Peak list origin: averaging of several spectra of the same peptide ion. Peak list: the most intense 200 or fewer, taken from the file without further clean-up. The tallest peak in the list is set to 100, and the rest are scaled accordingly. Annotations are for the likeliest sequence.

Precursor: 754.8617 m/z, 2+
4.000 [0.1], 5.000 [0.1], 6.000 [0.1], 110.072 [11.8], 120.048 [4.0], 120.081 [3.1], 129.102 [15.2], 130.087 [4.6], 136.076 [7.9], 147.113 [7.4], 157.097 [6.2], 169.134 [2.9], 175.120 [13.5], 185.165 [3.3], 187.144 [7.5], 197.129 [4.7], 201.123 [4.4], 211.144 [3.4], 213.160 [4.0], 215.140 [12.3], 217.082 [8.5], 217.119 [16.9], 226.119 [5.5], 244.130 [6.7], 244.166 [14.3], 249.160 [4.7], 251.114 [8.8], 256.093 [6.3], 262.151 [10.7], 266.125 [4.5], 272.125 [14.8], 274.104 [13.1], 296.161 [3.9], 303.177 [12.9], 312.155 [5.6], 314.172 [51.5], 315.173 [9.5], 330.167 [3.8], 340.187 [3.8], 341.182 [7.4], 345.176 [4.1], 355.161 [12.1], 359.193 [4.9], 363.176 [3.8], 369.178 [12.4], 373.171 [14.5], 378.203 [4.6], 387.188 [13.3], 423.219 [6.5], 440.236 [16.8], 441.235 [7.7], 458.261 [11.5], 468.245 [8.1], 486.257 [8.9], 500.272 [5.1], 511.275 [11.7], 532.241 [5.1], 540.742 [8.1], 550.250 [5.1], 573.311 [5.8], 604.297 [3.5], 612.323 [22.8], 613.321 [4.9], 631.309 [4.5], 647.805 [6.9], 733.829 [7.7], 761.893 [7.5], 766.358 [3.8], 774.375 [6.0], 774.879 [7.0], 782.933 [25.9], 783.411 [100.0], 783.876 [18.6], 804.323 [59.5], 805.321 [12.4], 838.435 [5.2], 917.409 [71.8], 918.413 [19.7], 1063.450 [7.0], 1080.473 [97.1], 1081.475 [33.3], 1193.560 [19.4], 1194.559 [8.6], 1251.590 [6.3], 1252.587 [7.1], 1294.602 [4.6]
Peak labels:
* 612.32 = y5+
* 440.24 = y3+
* 129.10 = a2+
* 272.13 = b3+
* 373.17 = b4+
* 175.12 = y1+
* 303.18 = y2+
* 355.16 = b4-H2O+
* 110.07 = immonium H
* 511.28 = y4+
* 458.26 = a5+
* 486.26 = b5+
* 468.25 = b5-H2O+
* 136.08 = immonium Y
* 441.24 = y3+ iso1
* 244.13 = a3+
* 157.10 = b2+
* 613.32 = y5+ iso1
* 631.31 = b6-H2O+
* 345.18 = a4+
Rank 1: VGDTLYLC(+31.99)TAHQR
Est. probability: 99%
PTMs: dioxidation on C8
Theoretical neutral mass: 1507.7089 Da
Bond coverage: 9 of 12
Organism: Escherichia coli
Order not shown by the fragments: V1-G2, Y6-C8

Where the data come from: Sample from Escherichia coli. Fragmentation: HCD.